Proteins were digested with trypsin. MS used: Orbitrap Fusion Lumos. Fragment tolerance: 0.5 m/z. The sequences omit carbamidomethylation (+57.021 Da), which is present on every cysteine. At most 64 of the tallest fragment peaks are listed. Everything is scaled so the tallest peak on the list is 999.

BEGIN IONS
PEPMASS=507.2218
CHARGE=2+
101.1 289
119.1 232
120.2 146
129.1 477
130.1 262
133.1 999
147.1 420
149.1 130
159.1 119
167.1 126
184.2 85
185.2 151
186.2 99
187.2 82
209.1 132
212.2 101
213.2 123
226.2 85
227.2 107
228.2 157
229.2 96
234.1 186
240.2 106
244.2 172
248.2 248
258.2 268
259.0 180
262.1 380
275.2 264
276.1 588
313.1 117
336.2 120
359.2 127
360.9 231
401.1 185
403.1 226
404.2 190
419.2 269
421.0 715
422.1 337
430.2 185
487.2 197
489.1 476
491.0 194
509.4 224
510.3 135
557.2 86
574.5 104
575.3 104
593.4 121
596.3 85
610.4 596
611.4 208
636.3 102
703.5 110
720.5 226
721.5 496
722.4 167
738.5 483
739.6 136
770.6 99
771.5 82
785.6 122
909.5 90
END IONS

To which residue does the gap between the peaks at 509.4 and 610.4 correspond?
Between the peaks lies a gap of 101.0, matching threonine (T), for which the residue mass is 101.0.

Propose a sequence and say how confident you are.
DCQTSFQK
Probability: 99%
Other candidates: none

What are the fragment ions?
y5 610.4
b2 276.1
y6 738.5
y1-H2O 129.1
y1 147.1
y2-NH3 or b2-H2O 258.2
y2 275.2
a2 248.2
y4 509.4
y5 iso1 611.4
b4-H2O 487.2
y6 iso1 739.6

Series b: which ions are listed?
b2.

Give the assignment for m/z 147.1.
mz=147.1; ion=y1; description=the last residue (K), charge 1+

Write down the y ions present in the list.
y1, y2, y4, y5 and y6.

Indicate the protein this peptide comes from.
Zinc finger protein 644 (ZNF644, Q9H582), residues 61 to 68.